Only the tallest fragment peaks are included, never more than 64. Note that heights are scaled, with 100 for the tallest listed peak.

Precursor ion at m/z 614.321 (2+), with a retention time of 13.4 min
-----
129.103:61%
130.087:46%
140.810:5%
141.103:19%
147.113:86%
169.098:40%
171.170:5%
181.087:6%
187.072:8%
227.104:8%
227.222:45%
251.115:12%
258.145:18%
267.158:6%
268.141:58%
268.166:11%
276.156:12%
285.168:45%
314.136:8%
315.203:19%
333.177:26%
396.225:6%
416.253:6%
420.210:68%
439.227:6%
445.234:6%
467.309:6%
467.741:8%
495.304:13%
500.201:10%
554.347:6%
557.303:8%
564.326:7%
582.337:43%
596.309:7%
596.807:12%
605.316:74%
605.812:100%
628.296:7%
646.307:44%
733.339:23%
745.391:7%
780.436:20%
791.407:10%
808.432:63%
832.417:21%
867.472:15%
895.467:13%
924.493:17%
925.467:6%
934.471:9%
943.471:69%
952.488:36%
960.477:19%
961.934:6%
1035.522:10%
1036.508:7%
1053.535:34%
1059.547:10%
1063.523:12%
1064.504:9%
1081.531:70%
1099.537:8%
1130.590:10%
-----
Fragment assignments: y1-H2O 129.103; y1-NH3 130.087; y1 147.113; int(GE) 187.072; int(PE) 227.104; y2-H2O 258.145; b2-H2O 267.158; b2-NH3 268.141; y2 276.156; b2 285.168; int(SPE) 314.136; y3 333.177; y4 420.210; b8-H2O 2+ 439.227; a4 467.309; b9-H2O 2+ 467.741; b4 495.304; int(PESGE) 500.201; b5-H2O 564.326; b5 582.337; precursor-H2O 2+ 605.316; precursor-NH3 2+ 605.812; y6-H2O 628.296; y6 646.307; y7 733.339; a7 780.436; b7-NH3 791.407; b7 808.432; a8 867.472; b8 895.467; a9 924.493; y9-H2O 925.467; b9-H2O 934.471; y9 943.471; b9 952.488; a10 1053.535; b10-H2O 1063.523; b10-NH3 1064.504; b10 1081.531
Leading candidate: QRPISPESGEK 99%
Molecular formula: C51H86N16O19 | Calculated mass: 1226.6255 Da | Cleavages seen: 7 of 10 | Protein: Cell division control protein 42 homolog (cdc42l, Q7ZUQ1) | Residues: 134-144 | Measured neutral mass: 1226.627 Da | Order taken from the database: Q1-R2, P3-I4, P6-E7

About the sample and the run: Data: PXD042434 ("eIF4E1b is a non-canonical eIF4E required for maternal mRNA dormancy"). The sample analysed here came from Danio rerio. The study asks how the germline-specific cap-binding protein eIF4E1b stores and represses maternal mRNAs in zebrafish. Interaction partners were identified by anti-GFP immunoprecipitation with mass spectrometry from oocytes and embryos expressing GFP-tagged eIF4E1b or eIF4E1c, with wild-type lysates as bead controls. TMT proteomics of embryo stages and proteomics of mutant gonads were also performed. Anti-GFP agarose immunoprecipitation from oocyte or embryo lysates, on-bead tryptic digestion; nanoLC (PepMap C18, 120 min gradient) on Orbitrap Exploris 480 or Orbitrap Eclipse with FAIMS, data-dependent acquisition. Protease used: trypsin. The fragments were produced by HCD.